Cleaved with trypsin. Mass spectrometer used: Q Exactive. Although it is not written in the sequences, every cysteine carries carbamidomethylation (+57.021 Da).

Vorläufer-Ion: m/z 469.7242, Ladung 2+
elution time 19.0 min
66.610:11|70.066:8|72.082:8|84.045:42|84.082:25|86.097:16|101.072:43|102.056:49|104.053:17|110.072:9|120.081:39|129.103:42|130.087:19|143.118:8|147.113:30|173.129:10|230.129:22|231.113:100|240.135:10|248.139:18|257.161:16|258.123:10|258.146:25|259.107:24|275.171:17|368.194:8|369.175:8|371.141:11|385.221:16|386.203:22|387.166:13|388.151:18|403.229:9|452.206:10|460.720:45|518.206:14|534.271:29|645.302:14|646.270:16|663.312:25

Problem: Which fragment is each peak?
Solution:
147.113  y1 +K
275.171  y2 +Q
403.229  y3 +Q
534.271  y4 +M
663.312  y5 +E
129.103  y1-H2O
130.087  y1-NH3
257.161  y2-H2O
258.146  y2-NH3
385.221  y3-H2O
386.203  y3-NH3
645.302  y5-H2O
258.123  b2-H2O
259.107  b2-NH3
387.166  b3-H2O
388.151  b3-NH3
518.206  b4-H2O
646.270  b5-H2O
101.072  a1
248.139  a2
460.720  p-H2O 2+
84.045  Imm-E-H2O
84.082  Imm-K-NH3
102.056  Imm-E
104.053  Imm-M
120.081  Imm-F

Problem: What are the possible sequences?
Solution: QFEMQQK (almost certain)

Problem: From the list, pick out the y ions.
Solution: y1, y2, y3, y4 and y5.

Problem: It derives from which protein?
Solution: Polysaccharide biosynthesis protein CapD (Pden_0093, A1AY66), residues 43 to 49.

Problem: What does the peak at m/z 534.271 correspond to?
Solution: The peak at m/z 534.271 belongs to y4, i.e. the last 4 residues (MQQK), charge 1+.